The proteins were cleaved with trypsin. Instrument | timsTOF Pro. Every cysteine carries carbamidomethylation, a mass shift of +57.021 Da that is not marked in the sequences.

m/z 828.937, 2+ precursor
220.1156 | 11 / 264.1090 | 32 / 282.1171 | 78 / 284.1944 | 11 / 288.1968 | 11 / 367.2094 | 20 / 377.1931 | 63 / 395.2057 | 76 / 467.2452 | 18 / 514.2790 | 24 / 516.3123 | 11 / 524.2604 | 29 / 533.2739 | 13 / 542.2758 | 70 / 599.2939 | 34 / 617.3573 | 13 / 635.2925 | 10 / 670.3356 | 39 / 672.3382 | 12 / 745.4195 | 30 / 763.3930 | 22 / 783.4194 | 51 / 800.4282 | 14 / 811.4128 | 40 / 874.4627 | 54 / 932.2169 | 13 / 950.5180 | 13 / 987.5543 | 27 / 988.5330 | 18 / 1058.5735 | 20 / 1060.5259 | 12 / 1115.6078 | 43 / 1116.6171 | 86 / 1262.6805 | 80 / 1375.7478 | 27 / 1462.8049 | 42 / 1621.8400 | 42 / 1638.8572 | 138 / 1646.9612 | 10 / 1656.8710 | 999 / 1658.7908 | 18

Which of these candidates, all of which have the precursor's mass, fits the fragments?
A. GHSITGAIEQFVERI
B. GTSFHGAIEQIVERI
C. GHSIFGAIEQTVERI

GHSIFGAIEQTVERI, option C. Match counts for b and y ions: 8 for A, 3 for B and 18 for C.

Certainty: 0.99
Matched peaks:
264.1090  b3-H2O
282.1171  b3
367.2094  a4
377.1931  b4-H2O
395.2057  b4
514.2790  a5
516.3123  y4
524.2604  b5-H2O
542.2758  b5
599.2939  b6
617.3573  y5
670.3356  b7
745.4195  y6
763.3930  b14^2
783.4194  b8
800.4282  y14^2
874.4627  y7
987.5543  y8
1058.5735  y9
1115.6078  y10
1262.6805  y11
1375.7478  y12
1462.8049  y13
1656.8710  precursor